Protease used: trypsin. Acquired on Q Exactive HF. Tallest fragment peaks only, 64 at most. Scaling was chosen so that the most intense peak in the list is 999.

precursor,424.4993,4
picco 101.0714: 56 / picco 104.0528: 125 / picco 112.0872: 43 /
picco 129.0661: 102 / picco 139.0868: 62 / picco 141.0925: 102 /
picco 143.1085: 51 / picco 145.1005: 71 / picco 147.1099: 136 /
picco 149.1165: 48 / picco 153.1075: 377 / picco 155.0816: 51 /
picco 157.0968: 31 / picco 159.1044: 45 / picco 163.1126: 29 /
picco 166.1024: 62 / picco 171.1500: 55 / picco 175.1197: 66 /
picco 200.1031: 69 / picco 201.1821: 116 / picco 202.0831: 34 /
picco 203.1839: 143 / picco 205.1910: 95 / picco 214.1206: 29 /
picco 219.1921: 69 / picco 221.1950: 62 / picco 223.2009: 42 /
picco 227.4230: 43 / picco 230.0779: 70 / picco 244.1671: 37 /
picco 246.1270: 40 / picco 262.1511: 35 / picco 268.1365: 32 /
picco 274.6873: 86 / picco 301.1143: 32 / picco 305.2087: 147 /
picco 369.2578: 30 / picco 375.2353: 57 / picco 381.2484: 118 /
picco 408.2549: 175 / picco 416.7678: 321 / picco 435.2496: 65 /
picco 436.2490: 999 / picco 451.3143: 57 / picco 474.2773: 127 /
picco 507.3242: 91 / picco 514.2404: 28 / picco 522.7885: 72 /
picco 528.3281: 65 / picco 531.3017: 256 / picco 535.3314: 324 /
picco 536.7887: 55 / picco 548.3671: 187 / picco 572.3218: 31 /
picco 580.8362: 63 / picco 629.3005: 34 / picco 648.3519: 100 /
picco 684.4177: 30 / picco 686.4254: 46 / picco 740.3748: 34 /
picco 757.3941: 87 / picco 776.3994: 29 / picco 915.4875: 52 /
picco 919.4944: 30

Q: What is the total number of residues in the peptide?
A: The peptide has 10 residues.

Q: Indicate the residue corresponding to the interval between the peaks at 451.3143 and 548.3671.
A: Gap of 97.0528 observed, consistent with residue mass 97.0528 for proline (P).

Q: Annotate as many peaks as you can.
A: 451.3143 y1, 548.3671 y2, 274.6873 y2++, 381.2484 y4++, 416.7678 y5++, 474.2773 y6++, 531.3017 y7++, 580.8362 y8++, 436.2490 b1, 522.7885 y7-NH3++, 572.3218 y8-NH3++, 408.2549 a1, 507.3242 a2, 101.0714 AG-CO internal, 129.0661 AG internal, 202.0831 ND-CO internal, 230.0779 ND internal, 301.1143 NDA internal, 104.0528 M immonium, 112.0872 R-NH3 immonium, 305.2087 cleaved tag

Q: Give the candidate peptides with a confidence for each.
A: [iTRAQ8plex]-MVVNDAGRPK[iTRAQ8plex] (almost certain, 99%)